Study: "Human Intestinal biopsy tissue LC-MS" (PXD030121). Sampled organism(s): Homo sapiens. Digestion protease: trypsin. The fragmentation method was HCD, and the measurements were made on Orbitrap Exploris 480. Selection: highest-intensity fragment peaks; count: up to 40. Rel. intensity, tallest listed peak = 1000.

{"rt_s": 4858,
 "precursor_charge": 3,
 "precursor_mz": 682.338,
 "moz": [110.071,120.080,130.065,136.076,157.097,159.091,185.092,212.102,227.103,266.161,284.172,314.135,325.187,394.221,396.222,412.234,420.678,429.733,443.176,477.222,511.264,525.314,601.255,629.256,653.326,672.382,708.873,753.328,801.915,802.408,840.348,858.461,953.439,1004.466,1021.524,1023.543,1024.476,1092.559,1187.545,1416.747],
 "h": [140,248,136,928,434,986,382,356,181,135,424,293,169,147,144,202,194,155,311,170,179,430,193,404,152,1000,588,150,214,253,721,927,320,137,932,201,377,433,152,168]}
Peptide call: SPEEWPNLAYWFIQHK
P(correct): 80%
Competing matches: PSEEWPNLAYWFIQHK 15%
Precursor neutral mass: 2043.992 Da
Peak labels under the best match:
110.07 Imm-H
120.08 Imm-F
136.08 Imm-Y
157.10 a2
159.09 Imm-W
185.09 b2
212.10 PN internal
227.10 PE internal
266.16 y2-H2O
284.17 y2
314.14 b3
325.19 PNL internal
394.22 y3-H2O
396.22 PNLA internal
412.23 y3
429.73 y6²⁺
443.18 b4
511.26 y7²⁺
525.31 y4
629.26 b5
653.33 y15³⁺
672.38 y5
708.87 y11²⁺
801.92 y12²⁺
840.35 b7
858.46 y6
953.44 b8
1021.52 y7
1024.48 b9
1092.56 y8
1187.55 b10
1416.75 y11